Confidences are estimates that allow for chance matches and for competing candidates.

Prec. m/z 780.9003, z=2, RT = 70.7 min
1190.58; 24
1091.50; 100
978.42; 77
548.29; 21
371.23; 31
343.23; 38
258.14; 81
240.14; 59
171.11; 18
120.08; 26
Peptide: LSGLVLDEADEMLR
How sure: 0.90
PTMs: none; Calculated mass: 1559.7865 Da; Precursor error: -0.3 ppm; Cleavages seen: 5 of 13; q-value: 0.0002; Protein: ATP-dependent RNA helicase DeaD (deaD, Q8XA87); Location: 150-163; Precursor neutral mass: 1559.786 Da
Annotated peaks:
1190.58; 24 (y10)
1091.50; 100 (y9)
978.42; 77 (y8)
548.29; 21 (y4)
371.23; 31 (b4)
343.23; 38 (a4)
258.14; 81 (b3)
240.14; 59 (b3-H2O)
171.11; 18 (internal GL)
120.08; 26 (unknown)

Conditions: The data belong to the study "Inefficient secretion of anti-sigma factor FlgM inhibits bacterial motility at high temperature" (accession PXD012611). The sample comes from Escherichia coli. Experimental condition: run type: fraction series; material: cells; pool: peptides of all growth temperatures (37°C and 42°C); extract: high pH reversed-phase peptide fraction. Proteolysis was carried out with trypsin. For these measurements the instrument was Q Exactive.